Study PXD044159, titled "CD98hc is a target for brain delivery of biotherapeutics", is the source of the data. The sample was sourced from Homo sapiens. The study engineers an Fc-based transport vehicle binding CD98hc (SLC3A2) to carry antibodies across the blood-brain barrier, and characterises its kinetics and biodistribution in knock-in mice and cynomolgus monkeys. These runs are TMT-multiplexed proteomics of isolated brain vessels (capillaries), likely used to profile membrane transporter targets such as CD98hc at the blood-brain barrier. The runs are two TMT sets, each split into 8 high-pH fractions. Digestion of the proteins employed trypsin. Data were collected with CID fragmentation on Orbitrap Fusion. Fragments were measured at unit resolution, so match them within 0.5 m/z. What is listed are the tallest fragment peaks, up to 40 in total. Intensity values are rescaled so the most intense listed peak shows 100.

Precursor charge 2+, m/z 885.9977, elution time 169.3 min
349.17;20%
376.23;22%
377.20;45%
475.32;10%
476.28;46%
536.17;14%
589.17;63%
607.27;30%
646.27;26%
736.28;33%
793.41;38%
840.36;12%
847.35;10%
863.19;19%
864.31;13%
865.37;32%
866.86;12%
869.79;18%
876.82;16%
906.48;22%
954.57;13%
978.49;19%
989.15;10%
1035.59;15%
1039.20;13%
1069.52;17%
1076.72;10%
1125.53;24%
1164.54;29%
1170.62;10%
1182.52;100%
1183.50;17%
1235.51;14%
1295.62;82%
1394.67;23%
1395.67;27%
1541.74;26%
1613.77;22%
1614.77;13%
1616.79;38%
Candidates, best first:
* [+229.1629]-FVIGFIEEAC[+57.0215]K[+229.1629], 0.99
Modified residues: a TMT 6/10/11-plex tag on the N-terminus, carbamidomethylation on C10 and a TMT 6/10/11-plex tag on K11
Formula: C77[13C]8H133N15[15N]2O21S
Theoretical neutral mass: 1769.9792 Da
Mass error: +0.9 ppm
Share of listed intensity explained: 75%
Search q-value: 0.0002
From protein: Symplekin (SYMPK, Q92797)
Position in protein: 91-101
Observed mass: 1769.981 Da
Order not shown by the fragments: none
Assigned peaks:
y1: 376.23
y2: 536.17
y3: 607.27
y4: 736.28
y5: 865.37
y6: 978.49
y7: 1125.53
y8: 1182.52
y9: 1295.62
y10: 1394.67
b1: 377.20
b2: 476.28
b4: 646.27
b5: 793.41
b6: 906.48
b7: 1035.59
b8: 1164.54
b9: 1235.51
b10: 1395.67
y5-H2O: 847.35
a1: 349.17
y3-H2O or b3: 589.17
precursor-H2O++: 876.82
y8 iso1: 1183.50